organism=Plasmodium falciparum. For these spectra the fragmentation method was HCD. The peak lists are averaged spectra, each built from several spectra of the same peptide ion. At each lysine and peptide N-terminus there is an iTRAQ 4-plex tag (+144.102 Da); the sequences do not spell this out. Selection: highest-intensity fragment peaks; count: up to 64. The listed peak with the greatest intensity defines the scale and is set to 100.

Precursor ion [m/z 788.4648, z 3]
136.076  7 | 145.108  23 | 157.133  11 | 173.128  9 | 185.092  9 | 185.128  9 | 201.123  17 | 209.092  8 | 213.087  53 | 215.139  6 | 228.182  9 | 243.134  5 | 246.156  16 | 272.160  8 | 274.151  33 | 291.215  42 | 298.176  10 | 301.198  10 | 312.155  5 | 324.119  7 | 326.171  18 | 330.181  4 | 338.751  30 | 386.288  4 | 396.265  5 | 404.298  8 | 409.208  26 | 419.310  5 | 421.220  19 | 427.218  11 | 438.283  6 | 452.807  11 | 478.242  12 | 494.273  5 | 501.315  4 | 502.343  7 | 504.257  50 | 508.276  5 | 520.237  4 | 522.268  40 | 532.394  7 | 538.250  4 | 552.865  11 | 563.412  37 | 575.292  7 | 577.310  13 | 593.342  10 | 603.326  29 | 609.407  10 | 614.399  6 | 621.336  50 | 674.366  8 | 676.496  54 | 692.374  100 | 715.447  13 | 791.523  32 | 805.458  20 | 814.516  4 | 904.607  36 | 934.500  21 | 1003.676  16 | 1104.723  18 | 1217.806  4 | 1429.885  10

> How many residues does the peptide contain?
17 residues in total.

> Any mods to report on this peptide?
None.

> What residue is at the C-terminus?
Lysine [K].

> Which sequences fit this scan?
EFTVAIEPDITVLDLKK (high)

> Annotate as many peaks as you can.
y1 291.22
y2 563.41
y3 676.50
y3^2 338.75
y4 791.52
y4^2 396.27
y5 904.61
y5^2 452.81
y6 1003.68
y6^2 502.34
y7 1104.72
y7^2 552.87
y8 1217.81
y8^2 609.41
y10 1429.89
y10^2 715.45
b1 274.15
b2 421.22
b3 522.27
b4 621.34
b5 692.37
b6 805.46
b7 934.50
b3-18 504.26
b4-18 603.33
b5-18 674.37
a1 246.16
a3 494.27
a4 593.34
internal AI-28 157.13
internal TV-28 173.13
internal PD-28 185.09
internal AI 185.13
internal TV 201.12
internal PD 213.09
internal IT 215.14
internal IE 243.13
internal TVA 272.16
internal PDI 326.17
internal LK 386.29
internal PDIT 427.22
internal DLK 501.32
internal LDLK 614.40
tag ion 145.11